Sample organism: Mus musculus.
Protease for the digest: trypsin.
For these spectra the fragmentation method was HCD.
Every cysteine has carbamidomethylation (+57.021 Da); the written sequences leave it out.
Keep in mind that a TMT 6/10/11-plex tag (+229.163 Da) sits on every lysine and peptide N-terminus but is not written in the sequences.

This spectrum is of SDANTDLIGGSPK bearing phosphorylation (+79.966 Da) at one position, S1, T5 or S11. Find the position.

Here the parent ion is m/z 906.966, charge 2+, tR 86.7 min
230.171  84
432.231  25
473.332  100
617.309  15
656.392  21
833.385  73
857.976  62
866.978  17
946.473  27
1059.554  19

Ion(s) b6 at 833.385, b7 at 946.473 and b8 at 1059.554: match for S11, no match for T5. The signal assigned to b2 at 432.231, b6 at 833.385 and b7 at 946.473 is compatible with S11 and not with S1. SDANTDLIGGS[Phospho]PK, with S11 as the site.

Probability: 0.99
Ion assignments:
| m/z | ion |
|---|---|
| 473.332 | y2 |
| 432.231 | b2 |
| 617.309 | b4 |
| 833.385 | b6 |
| 946.473 | b7 |
| 1059.554 | b8 |
| 656.392 | y5-H3PO4 |
| 857.976 | prec-H3PO4²⁺ |
| 230.171 | whole tag |